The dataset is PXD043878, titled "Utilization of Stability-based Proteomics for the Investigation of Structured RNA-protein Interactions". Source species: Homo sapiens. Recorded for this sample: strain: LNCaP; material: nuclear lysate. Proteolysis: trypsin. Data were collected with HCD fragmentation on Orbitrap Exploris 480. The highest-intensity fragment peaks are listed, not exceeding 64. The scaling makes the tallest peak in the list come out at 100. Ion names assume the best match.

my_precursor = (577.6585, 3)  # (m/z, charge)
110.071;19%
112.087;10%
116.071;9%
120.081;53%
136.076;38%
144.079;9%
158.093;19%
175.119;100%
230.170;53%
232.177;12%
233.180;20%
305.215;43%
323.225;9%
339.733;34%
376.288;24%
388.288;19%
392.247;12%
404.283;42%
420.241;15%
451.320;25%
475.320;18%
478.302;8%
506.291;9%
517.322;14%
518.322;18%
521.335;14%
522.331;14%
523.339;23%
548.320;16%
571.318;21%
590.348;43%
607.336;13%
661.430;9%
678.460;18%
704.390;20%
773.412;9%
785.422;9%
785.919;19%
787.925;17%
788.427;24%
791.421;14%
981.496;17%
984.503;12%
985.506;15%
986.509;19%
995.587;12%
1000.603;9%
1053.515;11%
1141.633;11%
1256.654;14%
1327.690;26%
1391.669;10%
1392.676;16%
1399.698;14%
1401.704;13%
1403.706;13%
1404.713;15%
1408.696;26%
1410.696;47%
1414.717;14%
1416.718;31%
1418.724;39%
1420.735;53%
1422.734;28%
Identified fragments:
112.09	R-NH3 immonium
120.08	F immonium
158.09	y1-NH3+
175.12	y1+
305.22	intact tag
339.73	y3++
376.29	a1+
404.28	b1+
475.32	b2+
571.32	y7++
590.35	b3+
661.43	y3-NH3+
678.46	y3+
704.39	b4+
773.41	b5-H2O+
791.42	b5+
1053.52	b7+
1141.63	y7+
1256.65	y8+
1327.69	y9+
Top candidate: [+304.2071]-VADNSFDAK[+304.2071]R [very high]
Molecular formula: C63[13C]14H125N17[15N]4O23
Calculated monoisotopic mass: 1729.9608 Da
Mass error: -4.1 ppm
Intensity explained: 39%
Bond coverage: 7 of 9
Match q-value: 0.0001
Protein match: Nucleolar and coiled-body phosphoprotein 1 (NOLC1, Q14978)
Position in protein: 639-648
Taxon: Homo sapiens
Order not shown by the fragments: F6-D7, A8-K9